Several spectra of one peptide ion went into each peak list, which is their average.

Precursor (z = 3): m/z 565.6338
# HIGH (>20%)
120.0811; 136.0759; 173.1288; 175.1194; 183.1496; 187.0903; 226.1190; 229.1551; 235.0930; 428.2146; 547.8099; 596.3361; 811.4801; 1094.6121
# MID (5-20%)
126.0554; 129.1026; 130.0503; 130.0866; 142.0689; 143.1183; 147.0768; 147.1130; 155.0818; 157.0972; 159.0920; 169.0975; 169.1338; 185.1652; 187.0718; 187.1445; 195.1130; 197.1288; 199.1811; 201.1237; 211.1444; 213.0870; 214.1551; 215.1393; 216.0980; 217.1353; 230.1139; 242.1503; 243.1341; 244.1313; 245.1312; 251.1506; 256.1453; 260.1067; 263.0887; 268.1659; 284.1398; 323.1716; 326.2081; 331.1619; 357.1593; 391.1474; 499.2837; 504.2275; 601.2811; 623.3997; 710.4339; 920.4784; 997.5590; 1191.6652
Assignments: 175.12 -> y1, 623.40 -> y5, 710.43 -> y6, 811.48 -> y7, 997.56 -> y8, 499.28 -> y8++, 1094.61 -> y9, 547.81 -> y9++, 1191.67 -> y10, 596.34 -> y10++, 263.09 -> b2, 391.15 -> b3, 504.23 -> b4, 601.28 -> b5, 235.09 -> a2, 159.09 -> W immonium
Top hit: MMQLPPWTSHVIVR - 99%
Formula: C77H123N21O18S2; Share of listed intensity explained: 34%; Bond coverage: 9 of 13

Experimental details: This one is from Escherichia coli. Method used for fragmentation: HCD.